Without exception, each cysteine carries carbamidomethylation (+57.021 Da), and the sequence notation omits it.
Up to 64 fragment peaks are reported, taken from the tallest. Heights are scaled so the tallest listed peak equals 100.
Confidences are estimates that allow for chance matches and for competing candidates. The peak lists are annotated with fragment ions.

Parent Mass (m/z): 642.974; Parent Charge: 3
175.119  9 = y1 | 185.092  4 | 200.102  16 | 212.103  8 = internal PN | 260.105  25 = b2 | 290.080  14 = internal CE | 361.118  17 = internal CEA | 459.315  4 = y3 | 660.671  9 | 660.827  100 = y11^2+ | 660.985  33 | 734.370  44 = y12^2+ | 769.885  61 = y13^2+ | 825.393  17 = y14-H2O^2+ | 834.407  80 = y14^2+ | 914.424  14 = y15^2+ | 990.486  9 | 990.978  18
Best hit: VCEAFPNTFEASDKRR
Estimated confidence: strong, 90%
Alternatives: none
Modified residues: only the fixed ones
Molecular formula: C82H127N25O27S
Theoretical neutral mass: 1925.9054 Da
Explained intensity: 82%
Backbone bonds with an ion: 7 of 15
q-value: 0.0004
Species: Pseudomonas putida
Measured neutral mass: 1925.900 Da

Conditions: Biological source: Pseudomonas putida KT2440. The sample: strain: PaW85 (KT2440 isogenic); material: whole cells; genotype: rluA deletion; medium: M9 glucose + casamino acids; time: mid-log phase. Protease for the digest: trypsin. Data acquired on LTQ Orbitrap XL.